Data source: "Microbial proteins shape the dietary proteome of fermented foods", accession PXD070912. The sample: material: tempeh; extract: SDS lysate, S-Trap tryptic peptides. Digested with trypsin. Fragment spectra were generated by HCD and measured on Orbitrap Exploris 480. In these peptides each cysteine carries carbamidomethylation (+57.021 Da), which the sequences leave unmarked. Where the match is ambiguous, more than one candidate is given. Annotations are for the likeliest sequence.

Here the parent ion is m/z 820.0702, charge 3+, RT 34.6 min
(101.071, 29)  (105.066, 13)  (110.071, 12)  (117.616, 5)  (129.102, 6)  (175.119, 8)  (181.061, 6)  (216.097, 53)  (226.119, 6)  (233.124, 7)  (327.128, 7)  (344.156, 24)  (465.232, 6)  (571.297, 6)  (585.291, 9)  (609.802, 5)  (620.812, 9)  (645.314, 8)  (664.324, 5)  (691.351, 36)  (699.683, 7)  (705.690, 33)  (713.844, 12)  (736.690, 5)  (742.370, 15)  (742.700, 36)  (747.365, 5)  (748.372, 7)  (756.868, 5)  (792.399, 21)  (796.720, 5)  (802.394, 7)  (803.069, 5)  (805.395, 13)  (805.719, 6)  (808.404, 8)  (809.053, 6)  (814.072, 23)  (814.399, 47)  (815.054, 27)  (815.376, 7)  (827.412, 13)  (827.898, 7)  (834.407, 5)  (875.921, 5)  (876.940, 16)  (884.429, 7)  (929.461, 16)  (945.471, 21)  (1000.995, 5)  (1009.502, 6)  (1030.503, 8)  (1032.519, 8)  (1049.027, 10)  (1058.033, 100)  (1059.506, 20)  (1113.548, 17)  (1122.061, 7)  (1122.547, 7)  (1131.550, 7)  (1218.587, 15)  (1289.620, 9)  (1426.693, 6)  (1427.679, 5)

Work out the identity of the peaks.
y1 +R 175.119, y5 691.351, y6 +T 792.399, y7 +H 929.461, y7²⁺ 465.232, y8 +T 1030.503, y9 +T 1131.550, y10 +S 1218.587, y10²⁺ 609.802, y11 +A 1289.620, y11²⁺ 645.314, y12 +H 1426.693, y12²⁺ 713.844, y14²⁺ +QV 827.412, y15²⁺ +V 876.940, y16²⁺ +H 945.471, y17²⁺ +Q 1009.502, y18²⁺ +P 1058.033, y18³⁺ 705.690, y19²⁺ +Q 1122.061, y19³⁺ 748.372, b2 +SQ 216.097, b3 +Q 344.156, b7 805.395, b9 +QV 1032.519, b10²⁺ +H 585.291, b11²⁺ +A 620.812, b12²⁺ +S 664.324, b16²⁺ 884.429, y9-H2O 1113.548, y17-NH3²⁺ 1000.995, y18-H2O²⁺ 1049.027, b3-NH3 327.128, b14-NH3²⁺ 756.868, b16-NH3²⁺ 875.921, precursor-H2O³⁺ 814.072, precursor-NH3³⁺ 814.399, int QP 226.119, immonium Q 101.071, immonium H 110.071

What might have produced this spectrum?
#1 SQQPQHVQVHASTTHTPQQYR (99%)